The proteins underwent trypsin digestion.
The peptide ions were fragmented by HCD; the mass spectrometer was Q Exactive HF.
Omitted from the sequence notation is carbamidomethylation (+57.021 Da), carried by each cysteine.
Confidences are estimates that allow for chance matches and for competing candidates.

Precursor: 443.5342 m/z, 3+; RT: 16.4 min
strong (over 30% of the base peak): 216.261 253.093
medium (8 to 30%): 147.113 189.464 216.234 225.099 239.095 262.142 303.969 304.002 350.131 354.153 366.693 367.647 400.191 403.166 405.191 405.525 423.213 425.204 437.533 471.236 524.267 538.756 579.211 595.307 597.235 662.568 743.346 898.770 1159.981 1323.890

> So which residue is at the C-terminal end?
K, lysine.

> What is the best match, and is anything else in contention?
DHGESAHAVYDK (99%)

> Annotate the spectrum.
147.113 [y1 +K], 262.142 [y2 +D], 425.204 [y3 +Y], 524.267 [y4 +V], 595.307 [y5 +A], 366.693 [y6²⁺ +H], 538.756 [y10²⁺], 405.191 [y11³⁺ +H], 253.093 [b2 +DH], 367.647 [b7²⁺], 403.166 [b8²⁺ +A], 579.211 [b6-H2O], 225.099 [a2], 437.533 [prec-H2O³⁺], 471.236 [int(HAVY)], 405.525 [y11³⁺ isotope]